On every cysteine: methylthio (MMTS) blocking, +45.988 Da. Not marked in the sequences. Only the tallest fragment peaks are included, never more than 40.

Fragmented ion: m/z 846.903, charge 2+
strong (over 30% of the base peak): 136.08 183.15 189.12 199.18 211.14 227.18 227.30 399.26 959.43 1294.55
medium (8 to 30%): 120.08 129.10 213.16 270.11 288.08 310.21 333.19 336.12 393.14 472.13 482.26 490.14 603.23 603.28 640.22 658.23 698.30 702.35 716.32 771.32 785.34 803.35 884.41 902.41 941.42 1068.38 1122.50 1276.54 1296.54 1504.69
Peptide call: LLSDDGDSVGYGDPLVA
Chance of being right: 0.99
Elemental formula: C73H113N17O29 | Calculated mass: 1691.7890 Da | Bond coverage: 8 of 16 | Cleavage: one end was not made by the enzyme | Order not shown by the fragments: S3-D7, G12-D13, P14-L15, V16-A17
Identified fragments: y2 at 189.12 | y4 at 399.26 | b2 at 227.18 | b7 at 716.32 | b8 at 803.35 | b9 at 902.41 | b10 at 959.43 | b11 at 1122.50 | b13 at 1294.55 | b15 at 1504.69 | b7-H2O at 698.30 | b8-H2O at 785.34 | b9-H2O at 884.41 | b10-H2O at 941.42 | b13-H2O at 1276.54 | a2 at 199.18 | PL-CO internal at 183.15 | PL internal at 211.14 | LV internal at 213.16 | GDP internal at 270.11 | DDG internal at 288.08 | PLV internal at 310.21 | YGD internal at 336.12 | GYGD internal at 393.14 | immonium Y at 136.08

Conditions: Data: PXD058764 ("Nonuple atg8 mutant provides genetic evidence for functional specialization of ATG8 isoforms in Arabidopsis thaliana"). The sample comes from Arabidopsis thaliana. Sample conditions: strain: Col-0; material: seedlings, 7-day-old; extract: streptavidin pull-down of biotinylated proteins, on-bead trypsin digest. Proteolysis: trypsin. Setup: Orbitrap Exploris 480, HCD.